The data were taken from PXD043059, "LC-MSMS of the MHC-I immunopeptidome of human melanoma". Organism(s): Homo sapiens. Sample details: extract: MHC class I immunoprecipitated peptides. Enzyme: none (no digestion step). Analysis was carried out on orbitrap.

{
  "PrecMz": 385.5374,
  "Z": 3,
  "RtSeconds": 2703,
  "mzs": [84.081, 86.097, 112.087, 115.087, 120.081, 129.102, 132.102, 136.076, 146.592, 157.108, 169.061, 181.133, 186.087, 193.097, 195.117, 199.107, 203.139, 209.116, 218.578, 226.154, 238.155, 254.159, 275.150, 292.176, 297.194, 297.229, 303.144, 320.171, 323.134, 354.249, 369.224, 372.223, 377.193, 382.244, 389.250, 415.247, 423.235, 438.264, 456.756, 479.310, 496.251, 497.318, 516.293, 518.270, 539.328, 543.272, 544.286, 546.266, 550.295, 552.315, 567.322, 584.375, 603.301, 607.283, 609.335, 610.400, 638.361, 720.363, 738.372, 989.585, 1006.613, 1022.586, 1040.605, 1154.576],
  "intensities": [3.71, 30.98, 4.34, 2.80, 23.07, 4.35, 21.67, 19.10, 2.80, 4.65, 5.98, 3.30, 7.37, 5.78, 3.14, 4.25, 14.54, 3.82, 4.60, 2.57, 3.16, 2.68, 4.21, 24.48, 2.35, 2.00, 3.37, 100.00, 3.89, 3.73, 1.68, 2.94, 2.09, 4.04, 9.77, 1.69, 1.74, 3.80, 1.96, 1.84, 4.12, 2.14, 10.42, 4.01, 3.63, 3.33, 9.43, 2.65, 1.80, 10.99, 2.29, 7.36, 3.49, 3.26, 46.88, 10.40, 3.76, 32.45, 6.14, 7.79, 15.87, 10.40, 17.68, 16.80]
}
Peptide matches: {"RYPEGYRTL": "secure"}
Mods: none
Formula: C52H79N15O15
Calculated monoisotopic mass: 1153.5880 Da
Matched intensity: 55%
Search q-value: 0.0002
Source protein: Pleckstrin homology domain-containing family A member 5 (PLEKHA5, Q9HAU0)
Precursor neutral mass: 1153.590 Da
Fragment assignments: 86.10: Imm-L/I, 112.09: Imm-R-NH3, 132.10: y1, 136.08: Imm-Y, 209.12: b3^2+, 292.18: a2, 303.14: b2-NH3, 320.17: b2, 372.22: y3-NH3, 377.19: internal GYR, 389.25: y3, 518.27: a4, 546.27: b4, 552.32: y4, 609.34: y5, 720.36: y6-H2O, 738.37: y6